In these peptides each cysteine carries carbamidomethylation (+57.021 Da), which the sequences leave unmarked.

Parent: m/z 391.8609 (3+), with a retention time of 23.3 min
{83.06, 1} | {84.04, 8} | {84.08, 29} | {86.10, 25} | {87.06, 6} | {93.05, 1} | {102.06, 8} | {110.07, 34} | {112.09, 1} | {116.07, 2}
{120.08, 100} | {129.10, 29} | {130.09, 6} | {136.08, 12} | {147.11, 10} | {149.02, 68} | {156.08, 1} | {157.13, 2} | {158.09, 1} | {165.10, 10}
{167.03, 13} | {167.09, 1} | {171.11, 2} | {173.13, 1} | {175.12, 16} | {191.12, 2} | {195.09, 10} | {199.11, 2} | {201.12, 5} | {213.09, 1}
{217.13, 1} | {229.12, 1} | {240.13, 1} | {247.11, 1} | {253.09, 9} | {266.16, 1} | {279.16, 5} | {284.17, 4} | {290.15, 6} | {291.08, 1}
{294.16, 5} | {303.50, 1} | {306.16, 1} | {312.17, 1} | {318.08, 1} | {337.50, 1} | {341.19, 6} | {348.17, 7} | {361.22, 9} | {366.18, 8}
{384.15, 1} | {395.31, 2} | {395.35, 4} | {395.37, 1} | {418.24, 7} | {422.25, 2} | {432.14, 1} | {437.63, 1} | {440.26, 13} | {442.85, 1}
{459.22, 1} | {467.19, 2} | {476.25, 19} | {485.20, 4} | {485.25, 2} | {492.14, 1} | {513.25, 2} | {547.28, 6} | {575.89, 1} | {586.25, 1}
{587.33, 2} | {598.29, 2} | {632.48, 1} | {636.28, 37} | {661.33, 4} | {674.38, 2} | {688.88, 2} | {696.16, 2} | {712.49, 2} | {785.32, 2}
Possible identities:
1. HDLFNEKDR, 99%
Monoisotopic mass: 1172.5574 Da
Precursor mass error: +2.9 ppm
Cleavages seen: 7 of 8
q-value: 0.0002
Source protein: riboflavin kinase (G4M0L1)
Protein's organism: Schistosoma mansoni
Fragment assignments: 120.08 [Imm-F] | 110.07 [Imm-H] | 84.08 [Imm-K-NH3] | 86.10 [Imm-L/I] | 175.12 [y1] | 253.09 [b2] | 366.18 [b3] | 84.04 [Imm-E-H2O] | 102.06 [Imm-E] | 348.17 [b3-H2O] | 418.24 [y3] | 547.28 [y4] | 87.06 [Imm-N] | 290.15 [y2] | 661.33 [y5] | 485.25 [a4] | 513.25 [b4] | 112.09 [Imm-R-NH3] | 158.09 [y1-NH3]

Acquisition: The sample material stems from Schistosoma mansoni. Sample conditions: material: esophageal fragment; time: adult, 45 days after mouse infection. The protein sample was treated with trypsin for digestion.